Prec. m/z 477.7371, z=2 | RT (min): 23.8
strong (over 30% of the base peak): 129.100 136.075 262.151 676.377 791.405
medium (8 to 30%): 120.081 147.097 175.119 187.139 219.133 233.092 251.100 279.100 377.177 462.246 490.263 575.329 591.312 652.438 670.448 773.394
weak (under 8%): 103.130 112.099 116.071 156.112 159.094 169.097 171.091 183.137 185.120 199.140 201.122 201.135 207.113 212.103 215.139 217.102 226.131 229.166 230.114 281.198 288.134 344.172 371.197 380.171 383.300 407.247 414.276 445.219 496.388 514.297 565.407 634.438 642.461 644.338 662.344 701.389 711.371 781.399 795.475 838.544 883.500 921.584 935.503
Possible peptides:
* YDTITWR [high]
Modifications: none
Calculated mass: 953.4607 Da
Error: -1.1 ppm
Matched intensity: 45%
Peak assignments:
136.08 imm Y
159.09 imm W
175.12 y1
215.14 internal TI
251.10 a2
279.10 b2
288.13 internal TW
344.17 y2-NH3
445.22 y3-NH3
462.25 y3
575.33 y4
676.38 y5
773.39 y6-H2O
791.41 y6

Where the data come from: Enzyme used for proteolysis: trypsin.